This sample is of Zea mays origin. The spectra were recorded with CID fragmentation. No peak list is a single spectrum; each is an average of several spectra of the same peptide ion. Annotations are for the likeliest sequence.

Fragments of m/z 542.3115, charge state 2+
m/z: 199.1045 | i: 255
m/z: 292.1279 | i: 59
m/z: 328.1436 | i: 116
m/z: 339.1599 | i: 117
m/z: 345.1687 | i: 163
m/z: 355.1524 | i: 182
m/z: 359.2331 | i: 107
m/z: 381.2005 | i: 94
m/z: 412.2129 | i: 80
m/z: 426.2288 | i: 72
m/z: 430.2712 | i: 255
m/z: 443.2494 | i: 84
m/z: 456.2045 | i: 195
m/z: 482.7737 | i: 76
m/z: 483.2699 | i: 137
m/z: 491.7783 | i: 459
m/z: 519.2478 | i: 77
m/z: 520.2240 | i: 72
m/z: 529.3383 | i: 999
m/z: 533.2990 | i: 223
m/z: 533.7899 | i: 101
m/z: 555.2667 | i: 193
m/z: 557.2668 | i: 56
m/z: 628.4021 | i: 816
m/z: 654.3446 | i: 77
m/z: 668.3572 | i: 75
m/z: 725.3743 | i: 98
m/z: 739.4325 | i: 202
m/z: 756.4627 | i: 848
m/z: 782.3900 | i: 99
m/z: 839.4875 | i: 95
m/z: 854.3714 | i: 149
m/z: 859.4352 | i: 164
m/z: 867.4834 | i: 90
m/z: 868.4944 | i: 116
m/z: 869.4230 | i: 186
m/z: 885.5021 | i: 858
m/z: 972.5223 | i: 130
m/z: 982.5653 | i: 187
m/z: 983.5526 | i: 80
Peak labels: 359.2331 = y(3) +IAR; 430.2712 = y(4) +A; 529.3383 = y(5) +V; 628.4021 = y(6) +V; 756.4627 = y(7) +Q; 885.5021 = y(8) +E; 443.2494 = y(8)++; 982.5653 = y(9) +P; 491.7783 = y(9)++; 199.1045 = b(2) +TP; 328.1436 = b(3) +E; 456.2045 = b(4) +Q; 555.2667 = b(5) +V; 654.3446 = b(6) +V; 725.3743 = b(7) +A; 739.4325 = y(7)-NH3; 867.4834 = y(8)-H2O; 868.4944 = y(8)-NH3; 482.7737 = y(9)-H2O++; 483.2699 = y(9)-NH3++; 533.2990 = prec-H2O++; 533.7899 = prec-NH3++; 355.1524 = PEQ internal; 983.5526 = y(9) isotope
Candidate sequences:
1) TPEQVVAIAR, probability 0.99
Matched intensity: 80%
Order not fixed by the main ion series: I8-R10